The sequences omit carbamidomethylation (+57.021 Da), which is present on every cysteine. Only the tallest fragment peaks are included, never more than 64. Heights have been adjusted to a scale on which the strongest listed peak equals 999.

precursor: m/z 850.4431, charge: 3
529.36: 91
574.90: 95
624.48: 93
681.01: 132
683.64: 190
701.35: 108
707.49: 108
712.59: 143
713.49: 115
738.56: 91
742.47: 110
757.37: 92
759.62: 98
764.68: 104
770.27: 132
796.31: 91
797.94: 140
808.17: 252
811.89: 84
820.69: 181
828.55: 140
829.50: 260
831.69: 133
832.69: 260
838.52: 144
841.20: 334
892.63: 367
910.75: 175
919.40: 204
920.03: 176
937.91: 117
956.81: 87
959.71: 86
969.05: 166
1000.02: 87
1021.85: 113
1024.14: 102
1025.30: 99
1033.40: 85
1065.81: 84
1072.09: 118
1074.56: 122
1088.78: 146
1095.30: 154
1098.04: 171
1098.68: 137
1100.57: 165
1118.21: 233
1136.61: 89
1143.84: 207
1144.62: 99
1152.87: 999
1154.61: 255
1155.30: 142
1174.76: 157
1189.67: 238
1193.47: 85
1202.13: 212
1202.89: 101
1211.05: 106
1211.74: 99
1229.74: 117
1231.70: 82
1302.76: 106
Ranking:
* KLIEEVHPSDVIDDDNKLQDVK - confident
Elemental formula: C110H181N29O40 | Backbone bonds with an ion: 12 of 21 | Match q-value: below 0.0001
Fragment ions: 959.71 is y(8) | 1074.56 is y(9) | 1189.67 is y(10) | 1302.76 is y(11) | 701.35 is y(12)++ | 919.40 is y(16)++ | 969.05 is y(17)++ | 1098.04 is y(19)++ | 1154.61 is y(20)++ | 1211.05 is y(21)++ | 574.90 is b(10)++ | 624.48 is b(11)++ | 681.01 is b(12)++ | 738.56 is b(13)++ | 1095.30 is b(19)++ | 1152.87 is b(20)++ | 1033.40 is b(9) or y(18)++ | 1202.13 is b(21)++ or y(21)-H2O++

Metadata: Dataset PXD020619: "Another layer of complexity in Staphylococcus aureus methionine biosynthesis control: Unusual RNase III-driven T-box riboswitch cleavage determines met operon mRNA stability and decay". The sample originates from Staphylococcus aureus subsp. aureus str. Newman. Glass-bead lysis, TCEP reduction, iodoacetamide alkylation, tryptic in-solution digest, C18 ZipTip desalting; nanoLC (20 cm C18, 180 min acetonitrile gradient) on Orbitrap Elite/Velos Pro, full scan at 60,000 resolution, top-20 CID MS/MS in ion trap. Conditions of this sample: strain: Newman; material: cells; medium: chemically defined medium without methionine; treatment: methionine addition after methionine deprivation; dose: 10 mM methionine; time: 240 min after methionine addition; method: Orbitrap Elite, label-free. The proteins were cleaved with trypsin. Fragmentation mode: CID. Fragment masses are of low resolution, good to about 0.5 m/z.